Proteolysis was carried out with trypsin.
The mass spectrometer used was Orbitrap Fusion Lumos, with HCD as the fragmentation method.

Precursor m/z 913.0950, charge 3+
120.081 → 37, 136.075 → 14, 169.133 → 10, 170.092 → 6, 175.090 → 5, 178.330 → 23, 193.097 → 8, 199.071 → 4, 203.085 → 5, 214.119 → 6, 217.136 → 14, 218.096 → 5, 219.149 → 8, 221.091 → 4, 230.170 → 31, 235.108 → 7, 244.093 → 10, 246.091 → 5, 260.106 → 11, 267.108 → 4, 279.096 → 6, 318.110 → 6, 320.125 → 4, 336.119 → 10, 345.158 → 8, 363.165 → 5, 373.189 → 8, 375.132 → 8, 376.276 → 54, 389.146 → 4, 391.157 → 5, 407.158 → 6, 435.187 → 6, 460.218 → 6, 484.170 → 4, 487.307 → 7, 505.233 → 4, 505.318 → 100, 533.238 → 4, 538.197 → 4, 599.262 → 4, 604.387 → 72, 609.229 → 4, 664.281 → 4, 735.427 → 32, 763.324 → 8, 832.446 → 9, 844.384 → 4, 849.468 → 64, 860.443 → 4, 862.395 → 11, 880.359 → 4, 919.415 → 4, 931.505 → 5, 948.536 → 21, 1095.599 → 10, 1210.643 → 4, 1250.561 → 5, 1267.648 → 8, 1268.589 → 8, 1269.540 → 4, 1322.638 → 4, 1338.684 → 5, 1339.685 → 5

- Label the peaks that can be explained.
  y1: 376.276
y2: 505.318
y3: 604.387
y4: 735.427
y5: 849.468
y6: 948.536
y7: 1095.599
y8: 1210.643
y9: 1267.648
y10: 1338.684
b3: 373.189
b4: 460.218
b7: 763.324
b8: 862.395
b9: 919.415
y2-H2O: 487.307
y5-NH3: 832.446
y6-NH3: 931.505
b8-H2O: 844.384
a2: 217.136
internal AM-CO: 175.090
internal GY-CO: 193.097
internal AM: 203.085
internal VN: 214.119
internal NM-CO: 218.096
internal GY: 221.091
internal AGD: 244.093
internal NM: 246.091
internal MQ: 260.106
internal YD: 279.096
internal DAM: 318.110
internal GDF: 320.125
internal GYD: 336.119
internal VNM: 345.158
internal MAGD: 375.132
internal DAMA: 389.146
internal GYDA: 407.158
internal VGYD: 435.187
imm(F): 120.081
imm(Y): 136.075
cleaved tag: 230.170
y10 isotope: 1339.685

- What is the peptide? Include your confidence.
  IMQSSSEVGYDAMAGDFVNMVEK[TMT6plex]
Certainty: 99%
Other possibilities: none in contention

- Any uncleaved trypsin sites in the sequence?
  No missed sites.